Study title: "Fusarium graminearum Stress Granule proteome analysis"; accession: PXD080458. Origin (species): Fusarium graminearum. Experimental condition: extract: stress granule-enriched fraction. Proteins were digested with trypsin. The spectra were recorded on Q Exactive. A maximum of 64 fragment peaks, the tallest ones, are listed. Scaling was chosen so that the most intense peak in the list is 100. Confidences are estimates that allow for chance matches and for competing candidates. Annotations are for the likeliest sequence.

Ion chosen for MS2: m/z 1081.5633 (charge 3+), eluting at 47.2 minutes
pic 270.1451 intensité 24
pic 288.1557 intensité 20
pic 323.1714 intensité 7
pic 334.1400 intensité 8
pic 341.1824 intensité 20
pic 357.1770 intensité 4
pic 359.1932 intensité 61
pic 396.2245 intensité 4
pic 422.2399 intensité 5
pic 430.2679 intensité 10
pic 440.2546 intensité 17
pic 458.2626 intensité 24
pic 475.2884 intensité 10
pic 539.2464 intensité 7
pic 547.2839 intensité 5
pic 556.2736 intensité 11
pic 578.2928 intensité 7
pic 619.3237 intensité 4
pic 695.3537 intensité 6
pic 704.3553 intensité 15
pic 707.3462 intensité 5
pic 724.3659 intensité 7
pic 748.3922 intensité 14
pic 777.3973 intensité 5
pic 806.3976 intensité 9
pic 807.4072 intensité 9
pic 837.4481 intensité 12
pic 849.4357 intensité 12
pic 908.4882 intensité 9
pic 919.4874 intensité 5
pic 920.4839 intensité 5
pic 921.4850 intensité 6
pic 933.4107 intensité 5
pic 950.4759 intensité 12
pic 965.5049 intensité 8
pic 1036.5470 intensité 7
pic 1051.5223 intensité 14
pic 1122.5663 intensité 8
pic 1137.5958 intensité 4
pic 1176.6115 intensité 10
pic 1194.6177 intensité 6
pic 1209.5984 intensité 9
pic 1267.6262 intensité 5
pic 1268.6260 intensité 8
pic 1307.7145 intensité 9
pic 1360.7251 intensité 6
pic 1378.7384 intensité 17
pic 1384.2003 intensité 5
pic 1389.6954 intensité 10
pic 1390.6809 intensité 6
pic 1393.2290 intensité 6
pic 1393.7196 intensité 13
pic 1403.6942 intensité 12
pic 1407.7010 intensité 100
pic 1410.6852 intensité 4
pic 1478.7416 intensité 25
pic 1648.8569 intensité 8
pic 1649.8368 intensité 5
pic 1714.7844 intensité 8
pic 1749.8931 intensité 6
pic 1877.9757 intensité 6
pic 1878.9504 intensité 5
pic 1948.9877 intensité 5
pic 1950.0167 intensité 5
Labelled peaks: {"475.29": "y4", "748.39": "y7 +GTD", "849.44": "y8 +T", "950.48": "y9 +T", "1051.52": "y10 +T", "1122.57": "y11 +A", "1209.60": "y12 +S", "1407.70": "y14 +PT", "704.36": "y14(2+)", "1478.74": "y15 +A", "1648.86": "y17 +GL", "1749.89": "y18 +T", "1948.99": "y21 +AGA", "1393.23": "y30(2+)", "288.16": "b3 +STV", "359.19": "b4 +A", "458.26": "b5 +V", "1389.70": "y14-H2O", "1390.68": "y14-NH3", "695.35": "y14-H2O(2+)", "1384.20": "y30-H2O(2+)", "270.15": "b3-H2O", "341.18": "b4-H2O", "440.25": "b5-H2O", "430.27": "a5", "357.18": "int. APTS", "396.22": "int. NPAL", "556.27": "int. PGTSVN", "1393.72": "y30(2+) isotope"}
Hits: {"STVAVPGTSVNPALAGATGLAPTSATTTGTDTQVK": "90%"}
PTMs: none
Elemental formula: C137H232N38O52
Precursor mass error: +0.1 ppm
Cleavages seen: 15 of 34
Protein match: Translocation protein SEC62 (FUG_LOCUS356155, A0A4U9FCM9)
Organism: Gibberella zeae
Neutral mass: 3241.668 Da
Order taken from the database: S1-V3, P6-L14, A15-A17, G19-L20, P22-T23, G29-D31, T32-K35